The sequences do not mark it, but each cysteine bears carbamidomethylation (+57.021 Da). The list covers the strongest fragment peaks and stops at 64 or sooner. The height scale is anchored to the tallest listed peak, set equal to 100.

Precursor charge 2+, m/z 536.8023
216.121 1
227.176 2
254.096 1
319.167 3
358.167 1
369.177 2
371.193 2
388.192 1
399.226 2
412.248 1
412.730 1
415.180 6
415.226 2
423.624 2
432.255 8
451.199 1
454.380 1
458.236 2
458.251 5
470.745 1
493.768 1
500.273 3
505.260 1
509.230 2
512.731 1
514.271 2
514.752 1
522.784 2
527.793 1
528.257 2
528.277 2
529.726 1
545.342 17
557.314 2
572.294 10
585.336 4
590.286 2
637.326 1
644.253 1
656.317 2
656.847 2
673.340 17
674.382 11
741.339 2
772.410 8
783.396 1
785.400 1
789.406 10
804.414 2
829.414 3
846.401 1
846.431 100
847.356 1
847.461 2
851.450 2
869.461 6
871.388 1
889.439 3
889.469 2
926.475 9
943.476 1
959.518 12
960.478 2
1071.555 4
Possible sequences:
#1 IIGDEILSGR | 0.99
Modified residues: none
Elemental formula: C46H81N13O16
Calculated monoisotopic mass: 1071.5924 Da
Explained intensity: 59%
Source protein: Competence/damage-inducible protein CinA (CCNA_02756, A0A0H3CBF9)
Position in protein: 11-20
Organism: Caulobacter vibrioides
Precursor neutral mass: 1071.590 Da
Termini: one end was not made by the enzyme
Matched peaks:
y3 +SGR 319.167
y4 +L 432.255
y5 +I 545.342
y6 +E 674.382
y7 +D 789.406
y8 +G 846.431
y9 +I 959.518
b2 +II 227.176
b4 +GD 399.226
b5 +E 528.257
y4-NH3 415.226
y8-NH3 829.414
a5 500.273
precursor-H2O^2 527.793
IGDE internal 415.180

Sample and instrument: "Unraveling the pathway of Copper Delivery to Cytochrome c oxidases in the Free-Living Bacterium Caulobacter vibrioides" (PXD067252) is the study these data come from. Sample: Caulobacter vibrioides NA1000. Sample details: strain: NA1000; material: whole cells. enzyme=trypsin. Acquisition instrument: timsTOF Pro.